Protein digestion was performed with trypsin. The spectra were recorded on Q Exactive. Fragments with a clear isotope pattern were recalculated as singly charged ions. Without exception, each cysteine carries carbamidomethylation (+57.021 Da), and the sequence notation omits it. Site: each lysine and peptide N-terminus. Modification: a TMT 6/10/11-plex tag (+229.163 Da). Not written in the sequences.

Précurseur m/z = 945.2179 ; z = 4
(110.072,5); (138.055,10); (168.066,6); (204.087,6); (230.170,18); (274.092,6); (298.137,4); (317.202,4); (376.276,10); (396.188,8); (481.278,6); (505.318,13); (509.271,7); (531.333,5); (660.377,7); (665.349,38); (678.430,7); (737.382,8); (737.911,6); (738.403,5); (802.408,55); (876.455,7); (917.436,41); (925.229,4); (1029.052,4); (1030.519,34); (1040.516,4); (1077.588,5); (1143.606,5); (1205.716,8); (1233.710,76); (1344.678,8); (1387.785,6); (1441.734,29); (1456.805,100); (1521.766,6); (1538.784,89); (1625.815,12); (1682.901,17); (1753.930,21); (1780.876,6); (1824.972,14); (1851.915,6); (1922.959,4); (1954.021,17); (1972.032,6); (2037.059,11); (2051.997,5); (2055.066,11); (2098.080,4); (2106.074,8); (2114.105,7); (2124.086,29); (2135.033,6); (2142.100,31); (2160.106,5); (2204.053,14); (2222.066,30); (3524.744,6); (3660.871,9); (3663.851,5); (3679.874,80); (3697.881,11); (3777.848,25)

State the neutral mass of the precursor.
It is 3776.842 Da, since (m/z − 1.00728) × 4 gives that value.

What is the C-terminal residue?
K = lysine.

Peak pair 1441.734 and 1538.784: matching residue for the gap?
Peak-to-peak difference 97.050; matches proline (P), residue mass 97.053.

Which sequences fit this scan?
1. STLESEKPGS(ph)PEAAETSPPSNIIDHCEK (prob. 0.98)

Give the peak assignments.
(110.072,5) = immonium H; (138.055,10) = unknown; (168.066,6) = unknown; (204.087,6) = unknown; (230.170,18) = tag ion; (274.092,6) = unknown; (298.137,4) = unknown; (317.202,4) = b1+; (376.276,10) = y1+; (396.188,8) = internal PPSN; (481.278,6) = unknown; (505.318,13) = y2+; (509.271,7) = internal PPSNI; (531.333,5) = b3+; (660.377,7) = b4+; (665.349,38) = y3+; (678.430,7) = unknown; (737.382,8) = unknown; (737.911,6) = unknown; (738.403,5) = unknown; (802.408,55) = y4+; (876.455,7) = b6+; (917.436,41) = y5+; (925.229,4) = unknown; (1029.052,4) = unknown; (1030.519,34) = y6+; (1040.516,4) = unknown; (1077.588,5) = unknown; (1143.606,5) = y7+; (1205.716,8) = a7+; (1233.710,76) = b7+; (1344.678,8) = y9+; (1387.785,6) = b9+; (1441.734,29) = y10+; (1456.805,100) = b10-H3PO4+; (1521.766,6) = y11-NH3+; (1538.784,89) = y11+; (1625.815,12) = y12+; (1682.901,17) = b12-H3PO4+; (1753.930,21) = b13-H3PO4+; (1780.876,6) = b12+; (1824.972,14) = b14-H3PO4+; (1851.915,6) = b13+; (1922.959,4) = b14+; (1954.021,17) = b15-H3PO4+; (1972.032,6) = unknown; (2037.059,11) = unknown; (2051.997,5) = b15+; (2055.066,11) = b16-H3PO4+; (2098.080,4) = unknown; (2106.074,8) = unknown; (2114.105,7) = unknown; (2124.086,29) = unknown; (2135.033,6) = b16-H2O+; (2142.100,31) = b17-H3PO4+; (2160.106,5) = unknown; (2204.053,14) = unknown; (2222.066,30) = b17-H2O+; (3524.744,6) = unknown; (3660.871,9) = unknown; (3663.851,5) = unknown; (3679.874,80) = unknown; (3697.881,11) = unknown; (3777.848,25) = precursor+

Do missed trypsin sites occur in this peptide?
None.